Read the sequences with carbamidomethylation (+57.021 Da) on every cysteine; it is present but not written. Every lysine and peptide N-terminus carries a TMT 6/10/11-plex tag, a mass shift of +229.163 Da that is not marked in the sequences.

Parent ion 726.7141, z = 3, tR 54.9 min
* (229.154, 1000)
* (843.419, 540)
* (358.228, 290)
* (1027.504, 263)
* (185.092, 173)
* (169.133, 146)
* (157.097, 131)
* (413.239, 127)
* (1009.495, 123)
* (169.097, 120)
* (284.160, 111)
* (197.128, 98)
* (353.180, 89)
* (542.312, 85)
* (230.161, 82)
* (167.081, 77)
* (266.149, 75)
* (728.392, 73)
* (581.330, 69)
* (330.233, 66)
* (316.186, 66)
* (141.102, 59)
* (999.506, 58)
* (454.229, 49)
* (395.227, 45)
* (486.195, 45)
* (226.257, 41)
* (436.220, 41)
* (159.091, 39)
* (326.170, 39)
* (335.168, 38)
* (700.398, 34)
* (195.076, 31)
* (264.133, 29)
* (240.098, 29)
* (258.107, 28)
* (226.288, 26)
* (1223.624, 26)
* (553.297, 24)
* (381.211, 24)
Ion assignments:
ion	m/z
y2 +PL	229.15
y3 +S	316.19
y4 +P	413.24
y6 +PA	581.33
b1 +Q	358.23
b3 +PS	542.31
b4 +W	728.39
b5 +D	843.42
b7 +PS	1027.50
b9 +PV	1223.62
y4-H2O	395.23
b7-H2O	1009.50
a1	330.23
a4	700.40
a7	999.51
internal PA-CO	141.10
internal PS-CO	157.10
internal PS-H2O	167.08
internal PA	169.10
internal PV-CO	169.13
internal PS	185.09
internal PV	197.13
internal PAP	266.15
internal SPV	284.16
internal PAPS	353.18
internal PSPV	381.21
internal PSWD	486.20
immonium W	159.09
Sequence: QPSWDPSPVSSTVPAPSPL
Confidence: 0.99
Other contenders: none in contention
Monoisotopic mass: 2177.1207 Da | Share of listed intensity explained: 90% | Bond coverage: 10 of 18 | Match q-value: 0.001 | From protein: Reticulon-4 (RTN4, Q9NQC3) | Position in protein: 105-123 | Neutral mass: 2177.120 Da | Peptide ends: one end was not made by the enzyme

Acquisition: Biological source: Homo sapiens. Sample conditions: strain: SaOS-2; material: osteosarcoma cells; tmt mix: MST4 overexpression and empty vector control, three replicates each. The peptides come from proteins digested with trypsin. Fragmentation: HCD; instrument: Orbitrap Fusion.